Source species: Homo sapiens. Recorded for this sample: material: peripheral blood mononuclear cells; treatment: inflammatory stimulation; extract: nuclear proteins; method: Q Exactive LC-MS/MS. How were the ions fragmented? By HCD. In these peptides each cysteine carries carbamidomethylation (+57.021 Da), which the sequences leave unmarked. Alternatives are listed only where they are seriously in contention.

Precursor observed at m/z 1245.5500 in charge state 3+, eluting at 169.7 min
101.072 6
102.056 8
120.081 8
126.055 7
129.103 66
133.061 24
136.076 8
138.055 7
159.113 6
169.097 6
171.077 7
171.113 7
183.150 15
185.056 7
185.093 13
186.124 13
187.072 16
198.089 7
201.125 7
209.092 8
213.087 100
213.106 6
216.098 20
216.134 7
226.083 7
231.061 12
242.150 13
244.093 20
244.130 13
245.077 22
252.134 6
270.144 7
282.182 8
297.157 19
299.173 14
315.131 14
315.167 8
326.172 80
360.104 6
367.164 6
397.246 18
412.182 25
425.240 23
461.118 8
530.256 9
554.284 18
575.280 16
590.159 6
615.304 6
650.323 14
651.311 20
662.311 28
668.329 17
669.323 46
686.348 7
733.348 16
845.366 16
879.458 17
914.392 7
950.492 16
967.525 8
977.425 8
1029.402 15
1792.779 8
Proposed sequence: QSVDGKAPLATGEDDDDEVPDLVEN(deam)FDEASKNEAN, 85%
Modified residues: deamidation on N25
Chemical formula: C154H236N40O68
Mass error: +1.2 ppm
Matched intensity: 49%
Bonds covered: 11 of 34
From protein: Transcription factor BTF3 (BTF3, P20290)
Precursor neutral mass: 3733.628 Da
Residues whose order the peaks leave open: Q1-S2, D4-K6, P8-A10, T11-V19, P20-F26, D27-E28, K31-A34
Annotated peaks: 326.172 = int. EVP, 669.323 = b7-NH3, 662.311 = y6, 412.182 = b4-H2O, 133.061 = y1, 425.240 = int. VPDL, 216.098 = b2, 297.157 = b3-H2O, 554.284 = int. PDLVE, 879.458 = b9-NH3, 575.280 = y5, 733.348 = y7, 187.072 = y2-NH3, 950.492 = b10-NH3, 845.366 = y8-NH3, 315.131 = y3-H2O, 282.182 = int. APL, 1792.779 = y16, 120.081 = imm(F), 315.167 = b3, 967.525 = b10, 977.425 = y9, 102.056 = imm(E), 461.118 = int. DDDD, 686.348 = b7, 198.089 = b2-H2O, 101.072 = a1, 615.304 = b6, 360.104 = int. EDD